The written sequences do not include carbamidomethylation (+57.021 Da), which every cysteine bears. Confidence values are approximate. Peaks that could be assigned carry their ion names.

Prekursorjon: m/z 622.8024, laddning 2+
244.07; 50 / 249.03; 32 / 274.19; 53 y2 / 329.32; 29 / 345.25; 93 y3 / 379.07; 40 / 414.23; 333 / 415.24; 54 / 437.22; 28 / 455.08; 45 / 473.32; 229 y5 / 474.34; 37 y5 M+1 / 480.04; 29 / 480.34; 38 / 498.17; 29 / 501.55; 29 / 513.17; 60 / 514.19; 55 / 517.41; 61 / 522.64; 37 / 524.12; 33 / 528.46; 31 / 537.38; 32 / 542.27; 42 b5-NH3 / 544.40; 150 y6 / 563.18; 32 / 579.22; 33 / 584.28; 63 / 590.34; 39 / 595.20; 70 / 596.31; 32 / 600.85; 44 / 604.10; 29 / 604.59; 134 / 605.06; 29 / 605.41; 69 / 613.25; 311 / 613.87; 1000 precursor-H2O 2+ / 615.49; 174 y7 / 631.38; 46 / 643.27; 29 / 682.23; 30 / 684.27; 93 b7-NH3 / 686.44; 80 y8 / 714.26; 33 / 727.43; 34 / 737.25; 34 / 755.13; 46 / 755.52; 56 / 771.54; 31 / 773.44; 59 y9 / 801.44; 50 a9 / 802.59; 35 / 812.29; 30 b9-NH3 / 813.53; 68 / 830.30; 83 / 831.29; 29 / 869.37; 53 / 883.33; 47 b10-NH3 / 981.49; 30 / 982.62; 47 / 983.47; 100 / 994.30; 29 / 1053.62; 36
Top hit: QPDMSAAAGAAVR
Certainty: 99%
Modified residues: none
Calculated mass: 1243.5979 Da
Precursor mass error: -6.2 ppm
Intensity explained: 43%
Bonds covered: 7 of 12
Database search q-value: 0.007
Protein: LOV domain-containing protein (AB1Y20_009768, A0AB34K2J2)
Organism: Prymnesium parvum
Residues the ladder does not order: Q1-M4, G9-A10, V12-R13

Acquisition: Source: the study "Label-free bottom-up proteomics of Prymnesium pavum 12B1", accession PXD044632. Species sampled: Prymnesium parvum. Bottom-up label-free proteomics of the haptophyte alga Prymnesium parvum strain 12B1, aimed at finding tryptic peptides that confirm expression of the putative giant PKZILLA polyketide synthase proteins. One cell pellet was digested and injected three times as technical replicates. Experimental condition: strain: 12B1; material: lyophilized cell pellet; extract: tryptic peptides (urea/SDS lysate). The sample was digested using trypsin. Spectra were recorded on Orbitrap Fusion using CID fragmentation. Fragment m/z values are accurate only to about 0.5.